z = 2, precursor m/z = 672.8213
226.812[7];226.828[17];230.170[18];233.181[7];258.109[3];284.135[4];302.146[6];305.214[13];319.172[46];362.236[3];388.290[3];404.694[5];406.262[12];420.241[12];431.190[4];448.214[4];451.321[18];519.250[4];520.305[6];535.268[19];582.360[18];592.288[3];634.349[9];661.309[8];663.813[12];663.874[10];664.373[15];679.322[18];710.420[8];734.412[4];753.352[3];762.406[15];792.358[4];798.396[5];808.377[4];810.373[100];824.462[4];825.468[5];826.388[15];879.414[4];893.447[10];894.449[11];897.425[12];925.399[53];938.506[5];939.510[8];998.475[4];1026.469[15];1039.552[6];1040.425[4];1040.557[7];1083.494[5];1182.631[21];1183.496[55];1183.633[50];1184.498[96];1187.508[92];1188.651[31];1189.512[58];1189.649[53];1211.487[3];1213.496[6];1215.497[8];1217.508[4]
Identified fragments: 319.17 -> y3 +GSR | 448.21 -> y4 +E | 519.25 -> y5 +A | 753.35 -> y7 +SF | 810.37 -> y8 +G | 925.40 -> y9 +D | 420.24 -> b1 +[TMTpro]-D | 535.27 -> b2 +D | 592.29 -> b3 +G | 679.32 -> b4 +S | 826.39 -> b5 +F | 897.43 -> b6 +A | 1026.47 -> b7 +E | 1083.49 -> b8 +G | 302.15 -> y3-NH3 | 431.19 -> y4-NH3 | 792.36 -> y8-H2O | 661.31 -> b4-H2O | 808.38 -> b5-H2O | 879.41 -> b6-H2O | 798.40 -> a5 | 998.48 -> a7 | 663.81 -> p-H2O 2+ | 258.11 -> internal AEG | 305.21 -> whole tag
Proposed sequence: [TMTpro]-DDGSFAEGSR
Probability: 99%
Chemical formula: C49[13C]7H86N14[15N]2O22
Cleavages seen: 8 of 9
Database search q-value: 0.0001
Protein match: Phenylalanine--tRNA ligase beta subunit (pheT, Q6MMJ1)
Residues: 596-605
Neutral mass: 1343.628 Da

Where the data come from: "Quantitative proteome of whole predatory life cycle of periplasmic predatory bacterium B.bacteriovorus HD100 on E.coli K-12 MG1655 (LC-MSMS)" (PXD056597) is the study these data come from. Species of origin: Bdellovibrio bacteriovorus HD100. Experimental condition: strain: HD100 and K-12 MG1655; material: cell pellet; genotype: wild type; medium: Ca/HEPES buffer. Protease used: trypsin. The mass spectrometer was Orbitrap Fusion Lumos.